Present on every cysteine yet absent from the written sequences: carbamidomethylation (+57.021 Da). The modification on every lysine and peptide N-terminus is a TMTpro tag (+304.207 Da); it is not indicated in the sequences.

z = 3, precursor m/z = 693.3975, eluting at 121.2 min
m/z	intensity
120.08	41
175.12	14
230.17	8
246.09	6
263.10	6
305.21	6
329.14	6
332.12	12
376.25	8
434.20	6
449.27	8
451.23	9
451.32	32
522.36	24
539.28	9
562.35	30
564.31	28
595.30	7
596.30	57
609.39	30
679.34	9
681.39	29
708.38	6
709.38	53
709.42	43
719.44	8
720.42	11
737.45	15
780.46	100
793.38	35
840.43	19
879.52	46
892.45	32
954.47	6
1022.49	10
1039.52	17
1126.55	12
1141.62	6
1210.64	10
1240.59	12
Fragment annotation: {"451.32": "y1", "522.36": "y2", "609.39": "y3", "737.45": "y4", "449.27": "b2", "562.35": "b3", "709.42": "b4", "780.46": "b5", "879.52": "b6", "1141.62": "b8", "719.44": "y4-H2O", "720.42": "y4-NH3", "1210.64": "b9-H2O", "263.10": "int FD", "120.08": "immonium F", "305.21": "tag ion"}
Candidate: GSIFAVFDSIQSAK
Reliability: 99%
Competing matches: n/a
Chemical formula: C83[13C]14H154N18[15N]4O27
Theoretical neutral mass: 2077.1705 Da
Error: +0.1 ppm
Share of listed intensity explained: 50%
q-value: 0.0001
Source protein: Lupus La protein homolog (Ssb, P32067)
Residues: 152-165
Species: Mus musculus

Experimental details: Organism of origin: Mus musculus. Sample conditions: material: chondrocytes; extract: total protein (unenriched); fraction: 11. The enzyme used for digestion was trypsin. Instrument: Orbitrap Fusion Lumos.